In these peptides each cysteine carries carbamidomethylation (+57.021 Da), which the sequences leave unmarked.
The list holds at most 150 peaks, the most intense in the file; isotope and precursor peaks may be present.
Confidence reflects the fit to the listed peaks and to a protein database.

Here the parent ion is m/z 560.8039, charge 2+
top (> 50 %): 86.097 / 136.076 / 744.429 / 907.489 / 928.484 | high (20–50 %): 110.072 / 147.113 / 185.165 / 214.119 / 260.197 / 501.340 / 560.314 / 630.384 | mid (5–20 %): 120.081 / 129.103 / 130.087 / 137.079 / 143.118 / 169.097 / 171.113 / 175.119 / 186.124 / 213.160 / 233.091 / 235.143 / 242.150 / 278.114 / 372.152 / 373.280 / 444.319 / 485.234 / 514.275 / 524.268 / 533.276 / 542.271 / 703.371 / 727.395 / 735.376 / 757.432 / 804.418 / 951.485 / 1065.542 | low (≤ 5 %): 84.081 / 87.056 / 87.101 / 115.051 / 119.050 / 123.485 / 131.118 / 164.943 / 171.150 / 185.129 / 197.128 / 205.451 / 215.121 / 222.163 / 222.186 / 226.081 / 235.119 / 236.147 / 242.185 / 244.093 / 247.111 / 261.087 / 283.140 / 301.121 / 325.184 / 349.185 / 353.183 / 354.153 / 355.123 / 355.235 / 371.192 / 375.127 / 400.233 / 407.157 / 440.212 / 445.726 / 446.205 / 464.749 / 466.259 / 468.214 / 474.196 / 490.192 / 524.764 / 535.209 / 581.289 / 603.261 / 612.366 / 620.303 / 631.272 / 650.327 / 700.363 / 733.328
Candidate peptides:
* GGVYNEGALLK (99%)
Modified residues: none; Share of listed intensity explained: 58%; Bond coverage: 9 of 10; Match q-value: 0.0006; Taxon: Sordaria macrospora; Measured neutral mass: 1119.593 Da; Residues whose order the peaks leave open: none
What each peak is:
y1: 147.113
y2: 260.197
y3: 373.280
y4: 444.319
y5: 501.340
y6: 630.384
y7: 744.429
y8: 907.489
b2: 115.051
b3: 214.119
y1-H2O: 129.103
y1-NH3: 130.087
y2-H2O: 242.185
y7-NH3: 727.395
b5-NH3: 474.196
a2: 87.056
a3: 186.124
int. AL: 185.129
int. NE-H2O: 226.081
int. GAL: 242.150
int. NE: 244.093
int. YN: 278.114
int. GALL: 355.235
int. EGAL: 371.192
int. NEGA: 372.152
int. YNE: 407.157
K-NH3 immonium: 84.081
L/I immonium: 86.097
Y immonium: 136.076
L/I immonium 13C: 87.101
Y immonium 13C: 137.079
b3 13C: 215.121

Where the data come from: This one is from Sordaria macrospora. Mycelium ground in liquid nitrogen, lysed, SDS-denatured; biotinylated proteins enriched on Strep-Tactin Sepharose, short SDS-PAGE, in-gel trypsin digest, C18 StageTips; nanoLC C18 50 cm, Q Exactive HF, HCD, label-free quantification (MaxQuant). Sample conditions: material: mycelium; medium: Sordaria Westergaard's medium with 50 nM biotin and 40 mg/L arginine; time: 4 days growth; treatment: biotin boost 10 µM, 30 min; extract: biotin affinity purification (Strep-Tactin). Protein cleavage by trypsin. Instrument = Q Exactive HF. The peak lists were processed by MaxQuant, which moves fragments of known charge to their 1+ m/z.